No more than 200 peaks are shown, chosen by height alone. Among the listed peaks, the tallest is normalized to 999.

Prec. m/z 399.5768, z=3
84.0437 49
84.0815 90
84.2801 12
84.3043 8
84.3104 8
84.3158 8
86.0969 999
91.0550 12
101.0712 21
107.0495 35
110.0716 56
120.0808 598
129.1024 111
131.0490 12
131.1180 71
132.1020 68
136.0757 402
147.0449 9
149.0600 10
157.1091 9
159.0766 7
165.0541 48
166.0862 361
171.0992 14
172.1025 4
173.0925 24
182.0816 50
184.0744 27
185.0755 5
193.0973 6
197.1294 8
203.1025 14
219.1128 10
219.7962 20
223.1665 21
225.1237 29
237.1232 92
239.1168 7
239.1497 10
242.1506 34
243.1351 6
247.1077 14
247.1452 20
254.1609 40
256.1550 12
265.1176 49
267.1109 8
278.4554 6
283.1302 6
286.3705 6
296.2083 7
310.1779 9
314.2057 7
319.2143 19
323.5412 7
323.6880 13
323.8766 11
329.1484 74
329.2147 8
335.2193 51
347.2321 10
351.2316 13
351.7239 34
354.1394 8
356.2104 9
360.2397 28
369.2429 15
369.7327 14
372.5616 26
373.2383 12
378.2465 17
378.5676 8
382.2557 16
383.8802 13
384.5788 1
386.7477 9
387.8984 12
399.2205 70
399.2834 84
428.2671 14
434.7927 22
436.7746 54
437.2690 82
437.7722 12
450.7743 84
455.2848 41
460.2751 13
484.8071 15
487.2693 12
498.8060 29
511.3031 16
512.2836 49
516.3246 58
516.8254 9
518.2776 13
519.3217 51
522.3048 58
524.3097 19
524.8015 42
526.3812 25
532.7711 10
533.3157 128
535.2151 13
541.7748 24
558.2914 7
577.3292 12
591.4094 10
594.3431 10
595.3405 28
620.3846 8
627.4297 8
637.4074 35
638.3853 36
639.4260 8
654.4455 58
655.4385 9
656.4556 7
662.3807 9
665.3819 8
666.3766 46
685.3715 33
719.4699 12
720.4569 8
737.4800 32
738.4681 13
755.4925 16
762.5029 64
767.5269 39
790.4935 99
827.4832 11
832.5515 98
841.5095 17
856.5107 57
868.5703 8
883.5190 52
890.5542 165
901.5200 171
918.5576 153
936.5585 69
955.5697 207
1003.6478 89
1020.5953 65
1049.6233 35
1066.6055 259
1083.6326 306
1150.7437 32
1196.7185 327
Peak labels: y1 (166.0862), y2 (329.1484), y4 (558.2914), y6 (827.4832), y7 (955.5697), y8 (1083.6326), b2 (242.1506), b5 (639.4260), b6 (767.5269), b7 (868.5703), b7(2+) (434.7927), b8(2+) (516.3246), y8-NH3 (1066.6055), y8-H2O(2+) (533.3157), b2-NH3 (225.1237), p (1196.7185), int TY-CO (237.1232), int TY-H2O (247.1077), int TY (265.1176), int KRLK (526.3812), immonium Q-NH3 (84.0437), immonium K-NH3 (84.0815), immonium L/I (86.0969), immonium Q (101.0712), immonium F (120.0808), immonium Y (136.0757), b8(2+)+i (516.8254)
Top hit: IQKRLKTYF
Assignment confidence: 0.99
Modified residues: none; Theoretical neutral mass: 1195.7077 Da; Cleavages seen: 7 of 8; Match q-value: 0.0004; From protein: Carbohydrate sulfotransferase 10 (CHST10, O43529); Organism: Homo sapiens

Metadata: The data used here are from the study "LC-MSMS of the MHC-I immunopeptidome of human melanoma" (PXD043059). Source species: Homo sapiens. Conditions of this sample: extract: MHC class I immunoprecipitated peptides. Keep in mind that nobody digested this sample with a protease before measuring it. The spectra were recorded on orbitrap.